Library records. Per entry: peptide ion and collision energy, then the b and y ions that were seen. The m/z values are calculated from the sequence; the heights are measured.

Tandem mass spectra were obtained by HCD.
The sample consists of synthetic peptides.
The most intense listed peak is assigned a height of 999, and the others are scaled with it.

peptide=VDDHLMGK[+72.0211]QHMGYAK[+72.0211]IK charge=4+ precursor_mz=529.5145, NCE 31
    672.661/999 y16+++
    147.113/504 y1
    824.931/405 y13++
    768.389/405 y12++
    510.271/326 y8++
    751.435/302 y6
    531.350/234 y4
    702.869/191 y11++
    656.982/155 b16+++
    674.358/136 y10++
    1019.534/135 y8
    694.413/85 y5
    215.103/82 b2
    260.197/79 y2
    580.273/70 b5
    882.475/68 y7
    595.976/66 y14+++
    467.188/53 b4
    366.175/48 b9+++
    460.313/35 y3
    574.300/24 y9++
    1096.509/21 b9
    682.808/18 b11++
    792.850/16 b13++
    251.150/15 y6+++
    711.313/15 b6
    711.319/15 b12++
    768.334/15 b7
    234.098/12 b4++

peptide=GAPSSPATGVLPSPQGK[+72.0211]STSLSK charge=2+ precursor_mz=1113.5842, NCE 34
    1288.674/999 y12
    1104.589/436 y10
    1401.758/336 y13
    1049.555/210 y21++
    879.478/163 y8
    622.341/154 y6
    1191.622/129 y11
    1557.848/118 y15
    226.119/87 b3
    1826.986/86 y18
    234.145/66 y2
    1500.827/59 y14
    825.410/57 b10
    1658.896/49 y16
    400.183/45 b5
    147.113/41 y1
    347.229/37 y3
    434.261/36 y4
    313.151/34 b4
    535.309/32 y5
    568.273/31 b7
    913.997/30 y18++
    822.457/27 y7
    726.342/26 b9

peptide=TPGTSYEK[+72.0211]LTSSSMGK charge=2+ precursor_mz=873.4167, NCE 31
    204.134/999 y2
    822.893/848 y15++
    697.319/690 y7
    810.403/673 y8
    256.129/637 b3
    596.271/595 y6
    199.108/571 b2
    147.113/546 y1
    357.177/546 b4
    1139.561/511 y10
    1389.657/454 y12
    1302.625/442 y11
    335.175/402 y3
    1547.726/385 y14
    1010.519/331 y9
    422.207/323 y4
    509.239/262 y5
    444.209/208 b5
    607.272/159 b6
    1049.515/130 b9
    468.719/107 b8++
    525.261/103 b9++
    736.315/99 b7
    1490.704/62 y13
    575.785/56 b10++
    570.284/41 y10++
    936.431/37 b8
    695.332/21 y12++
    771.853/9 b14++
    1542.699/6 b14
    1411.659/6 b13
    1237.595/5 b11
    1150.563/4 b10

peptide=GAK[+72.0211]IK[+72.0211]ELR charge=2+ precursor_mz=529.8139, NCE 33
    730.446/999 y5
    617.362/862 y4
    329.182/612 b3
    930.562/302 y6
    417.246/207 y3
    288.203/199 y2
    465.785/168 y6++
    175.119/135 y1
    129.066/73 b2
    442.266/26 b4
    365.727/22 y5++
    501.303/12 y7++
    642.382/9 b5
    309.184/5 y4++
    771.425/4 b6
    884.509/1 b7
    1001.599/1 y7

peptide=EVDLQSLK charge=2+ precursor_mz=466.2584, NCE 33
    703.398/999 y6
    347.229/692 y3
    147.113/585 y1
    475.287/557 y4
    588.372/427 y5
    260.197/248 y2
    229.118/215 b2
    802.467/64 y7
    294.689/44 y5++

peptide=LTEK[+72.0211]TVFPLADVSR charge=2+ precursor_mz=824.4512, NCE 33
    904.489/999 y8
    757.420/930 y7
    1104.605/785 y10
    1003.557/525 y9
    175.119/223 y1
    1304.721/183 y11
    215.139/178 b2
    361.219/168 y3
    1433.763/67 y12
    476.246/63 y4
    547.283/54 y5
    544.298/41 b4
    660.367/39 y6
    262.151/37 y2
    644.345/23 b11++
    645.345/22 b5
    1287.683/19 b11
    344.182/18 b3
    737.395/17 b13++
    744.414/16 b6

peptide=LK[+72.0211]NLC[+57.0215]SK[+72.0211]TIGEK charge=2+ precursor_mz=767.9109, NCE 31
    314.207/999 b2
    428.250/616 b3
    333.177/464 y3
    834.457/315 y7
    547.309/306 y5
    147.113/223 y1
    446.261/208 y4
    541.334/177 b4
    747.425/166 y6
    276.155/54 y2
    554.289/12 y9++
    1259.666/4 b10
    988.513/3 b7
    788.397/2 b6

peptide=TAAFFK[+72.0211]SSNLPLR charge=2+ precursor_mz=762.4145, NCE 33
    175.119/999 y1
    986.563/710 y8
    538.266/300 b5
    244.129/173 b3
    288.203/166 y2
    640.854/98 y10++
    391.198/86 b4
    173.092/65 b2
    413.211/60 b7++

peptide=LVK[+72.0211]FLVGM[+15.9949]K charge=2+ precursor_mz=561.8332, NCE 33
    710.391/999 y6
    910.507/945 y7
    351.170/828 y3
    450.238/520 y4
    413.276/509 b3
    563.322/498 y5
    213.160/458 b2
    455.757/427 y7++
    147.113/333 y1
    560.344/228 b4
    1009.575/197 y8
    505.291/146 y8++
    294.148/85 y2

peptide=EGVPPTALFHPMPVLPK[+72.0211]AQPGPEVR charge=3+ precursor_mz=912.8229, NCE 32
    912.993/999 y16++
    1226.164/717 y22++
    654.357/690 y6
    1150.621/673 y10
    187.071/513 b2
    175.119/496 y1
    575.814/467 y10++
    500.283/463 y4
    912.483/398 b9
    765.414/396 b8
    1043.069/278 y18++
    853.453/257 y8
    1459.827/215 y13
    782.416/211 y7
    274.187/191 y2
    527.288/166 y9++
    286.140/83 b3
    557.304/71 y5
    581.293/70 b6
    327.682/65 y6++
    1053.569/63 y9
    652.330/44 b7
    1586.840/40 b15
    1275.699/36 y23++
    202.119/26 y3++
    730.417/20 y13++
    1146.594/20 b11
    1374.688/11 b13

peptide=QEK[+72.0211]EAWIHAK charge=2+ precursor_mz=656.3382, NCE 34
    355.209/999 y3
    147.113/479 y1
    725.409/445 y6
    218.150/428 y2
    854.452/420 y7
    468.293/254 y4
    654.372/244 y5
    1054.568/230 y8
    258.108/155 b2
    658.304/142 b5
    458.225/109 b3
    592.309/75 y9++
    327.690/61 y5++

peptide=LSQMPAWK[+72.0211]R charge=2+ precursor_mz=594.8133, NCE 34
    729.404/999 y5
    860.445/226 y6
    329.182/102 b3
    365.206/100 y5++
    175.119/80 y1
    1075.535/80 y8
    988.503/67 y7
    632.351/57 y4
    561.314/50 y3
    201.123/32 b2
    375.235/31 y2
    460.222/18 b4
    430.726/9 y6++

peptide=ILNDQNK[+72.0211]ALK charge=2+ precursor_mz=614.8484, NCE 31
    1002.521/999 y8
    227.175/580 b2
    147.113/443 y1
    888.479/268 y7
    773.452/229 y6
    260.197/219 y2
    1115.605/212 y9
    645.393/174 y5
    969.500/168 b8
    331.234/130 y3
    531.350/61 y4
    501.764/61 y8++
    444.743/53 y7++
    898.463/51 b7
    558.306/43 y9++
    456.245/23 b4
    387.229/20 y6++
    449.735/2 b7++